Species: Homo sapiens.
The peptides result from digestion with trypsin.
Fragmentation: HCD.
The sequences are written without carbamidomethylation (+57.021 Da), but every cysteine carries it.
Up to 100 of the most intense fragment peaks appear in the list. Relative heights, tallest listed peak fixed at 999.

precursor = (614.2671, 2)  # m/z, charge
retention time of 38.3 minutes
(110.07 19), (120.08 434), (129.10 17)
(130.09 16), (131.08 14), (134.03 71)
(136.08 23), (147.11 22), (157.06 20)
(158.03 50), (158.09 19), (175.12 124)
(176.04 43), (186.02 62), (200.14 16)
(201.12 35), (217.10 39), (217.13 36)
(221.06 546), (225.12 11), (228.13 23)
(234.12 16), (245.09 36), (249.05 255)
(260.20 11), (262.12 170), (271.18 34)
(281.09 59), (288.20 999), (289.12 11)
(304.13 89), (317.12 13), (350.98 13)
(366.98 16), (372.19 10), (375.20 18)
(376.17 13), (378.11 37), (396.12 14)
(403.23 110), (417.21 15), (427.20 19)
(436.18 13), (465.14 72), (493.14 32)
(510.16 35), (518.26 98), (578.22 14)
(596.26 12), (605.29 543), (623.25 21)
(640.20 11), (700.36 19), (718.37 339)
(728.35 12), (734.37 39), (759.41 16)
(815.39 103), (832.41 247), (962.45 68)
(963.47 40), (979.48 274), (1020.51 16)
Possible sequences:
- SCFNLSDDIR selected as M+1 (about even, 45%)
- SCFN[Deamidated]LSDDIR (about even, 45%)
Protein: Protein FAM200C (FAM200C, Q8IZ13) | Protein positions: 560-569 | Species: Homo sapiens
Fragment ions (first sequence): 120.08 immonium F, 158.09 y1-NH3, 175.12 y1, 200.14 NL-CO internal, 201.12 LS internal, 228.13 NL internal, 234.12 FN-CO internal, 262.12 FN internal, 271.18 y2-NH3, 288.20 y2, 375.20 FNL internal, 403.23 y3, 518.26 y4, 605.29 y5, 700.36 y6-H2O, 718.37 y6, 815.39 y7-NH3, 832.41 y7, 962.45 y8-NH3, 979.48 y8